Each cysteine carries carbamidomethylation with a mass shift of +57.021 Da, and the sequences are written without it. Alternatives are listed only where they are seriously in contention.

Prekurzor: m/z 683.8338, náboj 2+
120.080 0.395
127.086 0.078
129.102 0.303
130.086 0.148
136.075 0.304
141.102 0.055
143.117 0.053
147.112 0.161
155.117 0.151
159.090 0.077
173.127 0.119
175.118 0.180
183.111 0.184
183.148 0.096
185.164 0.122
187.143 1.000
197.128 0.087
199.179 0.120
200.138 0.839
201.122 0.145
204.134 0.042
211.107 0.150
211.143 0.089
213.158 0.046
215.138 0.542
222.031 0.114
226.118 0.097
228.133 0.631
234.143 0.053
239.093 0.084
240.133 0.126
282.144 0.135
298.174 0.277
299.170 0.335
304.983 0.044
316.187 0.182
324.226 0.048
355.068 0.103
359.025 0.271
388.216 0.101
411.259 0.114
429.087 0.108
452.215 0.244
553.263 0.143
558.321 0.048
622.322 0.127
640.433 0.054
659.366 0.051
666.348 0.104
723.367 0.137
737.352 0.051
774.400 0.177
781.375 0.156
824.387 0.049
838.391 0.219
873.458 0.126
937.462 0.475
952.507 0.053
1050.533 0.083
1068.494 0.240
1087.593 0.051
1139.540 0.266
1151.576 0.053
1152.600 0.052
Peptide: NLAMGVN[+0.9840]LTSMSK, near certain, 99%
Mods: deamidation on N7 | Theoretical neutral mass: 1365.6632 Da | Precursor mass error: -7.4 ppm | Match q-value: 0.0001 | Species: Mus musculus
Marked peaks:
147.112,y1
234.143,y2
452.215,y4
553.263,y5
666.348,y6
781.375,y7
937.462,y9
1068.494,y10
1139.540,y11
228.133,b2
299.170,b3
129.102,y1-H2O
130.086,y1-NH3
211.107,b2-NH3
282.144,b3-NH3
200.138,a2

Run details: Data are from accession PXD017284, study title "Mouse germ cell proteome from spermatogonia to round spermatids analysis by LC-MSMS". Sample organism: Mus musculus. Peptides were produced with trypsin as the protease. Measured on Q Exactive HF (HCD).